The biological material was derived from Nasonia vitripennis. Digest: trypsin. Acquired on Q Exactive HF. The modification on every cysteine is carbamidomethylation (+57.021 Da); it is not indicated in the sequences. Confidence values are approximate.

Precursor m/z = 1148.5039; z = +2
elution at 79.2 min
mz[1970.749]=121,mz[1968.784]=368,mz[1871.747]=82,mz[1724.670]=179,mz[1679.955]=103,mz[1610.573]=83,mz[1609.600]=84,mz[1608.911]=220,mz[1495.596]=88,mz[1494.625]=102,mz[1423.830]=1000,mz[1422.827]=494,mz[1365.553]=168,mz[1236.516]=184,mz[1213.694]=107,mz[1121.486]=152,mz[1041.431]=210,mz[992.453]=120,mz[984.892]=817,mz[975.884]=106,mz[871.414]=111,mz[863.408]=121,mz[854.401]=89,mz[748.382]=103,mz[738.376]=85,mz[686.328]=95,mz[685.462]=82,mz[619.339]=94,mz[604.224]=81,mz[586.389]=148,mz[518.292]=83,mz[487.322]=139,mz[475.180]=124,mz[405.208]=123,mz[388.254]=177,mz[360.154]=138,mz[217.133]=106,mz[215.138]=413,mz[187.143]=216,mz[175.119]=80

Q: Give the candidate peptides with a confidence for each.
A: TLLPFDDEEDEEDETLTER
Est. probability: 99%

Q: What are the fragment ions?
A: [(175.12, "y1"), (187.14, "a2"), (215.14, "b2"), (360.15, "int. PFD"), (405.21, "y3"), (475.18, "int. PFDD"), (518.29, "y4"), (604.22, "int. PFDDE"), (619.34, "y5"), (748.38, "y6"), (863.41, "y7"), (975.88, "y16-H2O++"), (984.89, "y16++"), (992.45, "y8"), (1041.43, "y17++"), (1121.49, "y9"), (1236.52, "y10"), (1365.55, "y11"), (1494.63, "y12"), (1724.67, "y14"), (1871.75, "y15"), (1968.78, "y16")]
Likely co-fragmented peptide: GLVTDEAGQPIQDANVVVVGIAK, charge 2, m/z 1147.12; its peaks: y4 388.25, y5 487.32, y6 586.39, y7 685.46, b9 871.41, y14 1422.83